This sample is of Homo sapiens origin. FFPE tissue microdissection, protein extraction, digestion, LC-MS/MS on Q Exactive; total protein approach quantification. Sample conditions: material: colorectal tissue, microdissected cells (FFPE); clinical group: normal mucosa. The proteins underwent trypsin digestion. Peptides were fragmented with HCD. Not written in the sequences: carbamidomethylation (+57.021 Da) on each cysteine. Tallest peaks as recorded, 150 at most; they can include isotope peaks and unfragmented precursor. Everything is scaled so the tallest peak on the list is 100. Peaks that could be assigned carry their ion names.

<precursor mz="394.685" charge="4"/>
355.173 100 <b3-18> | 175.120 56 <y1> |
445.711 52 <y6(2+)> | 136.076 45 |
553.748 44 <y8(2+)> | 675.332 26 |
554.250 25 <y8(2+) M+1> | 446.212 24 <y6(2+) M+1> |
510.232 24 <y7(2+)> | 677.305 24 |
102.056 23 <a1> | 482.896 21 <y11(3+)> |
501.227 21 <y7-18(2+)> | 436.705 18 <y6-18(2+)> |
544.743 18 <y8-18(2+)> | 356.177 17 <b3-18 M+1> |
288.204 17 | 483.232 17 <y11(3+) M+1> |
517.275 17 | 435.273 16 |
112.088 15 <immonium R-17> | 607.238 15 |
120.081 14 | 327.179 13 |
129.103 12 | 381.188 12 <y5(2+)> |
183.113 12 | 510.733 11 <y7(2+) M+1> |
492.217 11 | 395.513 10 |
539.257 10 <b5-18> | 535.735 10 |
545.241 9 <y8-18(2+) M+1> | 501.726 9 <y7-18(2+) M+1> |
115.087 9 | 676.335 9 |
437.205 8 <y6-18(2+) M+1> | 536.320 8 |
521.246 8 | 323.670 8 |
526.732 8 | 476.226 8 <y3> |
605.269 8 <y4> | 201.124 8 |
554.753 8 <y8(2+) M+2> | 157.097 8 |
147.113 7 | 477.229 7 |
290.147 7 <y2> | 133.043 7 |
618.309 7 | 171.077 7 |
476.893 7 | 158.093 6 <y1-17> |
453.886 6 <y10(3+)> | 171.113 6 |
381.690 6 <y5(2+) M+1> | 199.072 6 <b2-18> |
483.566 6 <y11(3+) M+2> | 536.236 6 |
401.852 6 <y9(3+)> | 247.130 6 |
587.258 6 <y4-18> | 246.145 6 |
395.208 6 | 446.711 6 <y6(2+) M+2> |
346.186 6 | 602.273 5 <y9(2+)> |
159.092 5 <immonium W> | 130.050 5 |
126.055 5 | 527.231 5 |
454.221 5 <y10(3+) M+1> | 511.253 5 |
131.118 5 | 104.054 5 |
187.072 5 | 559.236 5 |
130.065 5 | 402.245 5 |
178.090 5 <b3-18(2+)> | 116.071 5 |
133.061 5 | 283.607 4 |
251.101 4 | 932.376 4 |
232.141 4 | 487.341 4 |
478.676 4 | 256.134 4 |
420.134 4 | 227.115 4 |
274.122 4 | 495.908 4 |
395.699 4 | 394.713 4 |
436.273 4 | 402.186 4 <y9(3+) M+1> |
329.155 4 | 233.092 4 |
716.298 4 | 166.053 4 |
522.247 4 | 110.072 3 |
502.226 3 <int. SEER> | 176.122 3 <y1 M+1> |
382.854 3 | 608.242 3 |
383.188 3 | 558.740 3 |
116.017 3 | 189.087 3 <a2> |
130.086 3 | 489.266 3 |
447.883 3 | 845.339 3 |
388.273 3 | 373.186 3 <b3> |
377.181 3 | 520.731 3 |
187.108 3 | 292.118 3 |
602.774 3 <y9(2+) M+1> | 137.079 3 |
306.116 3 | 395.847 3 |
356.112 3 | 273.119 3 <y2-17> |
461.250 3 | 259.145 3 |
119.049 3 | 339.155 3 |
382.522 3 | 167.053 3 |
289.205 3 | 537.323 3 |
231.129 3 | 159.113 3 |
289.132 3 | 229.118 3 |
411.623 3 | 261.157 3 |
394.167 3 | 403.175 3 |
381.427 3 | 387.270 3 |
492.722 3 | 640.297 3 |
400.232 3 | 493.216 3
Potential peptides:
- ESRPSEEREWDR 0.99
Formula: C64H98N22O25; Calculated monoisotopic mass: 1574.7073 Da; Matched intensity: 51%; Backbone bonds with an ion: 11 of 11; Organism: Homo sapiens; Measured neutral mass: 1574.711 Da; Stretches of unproven order: none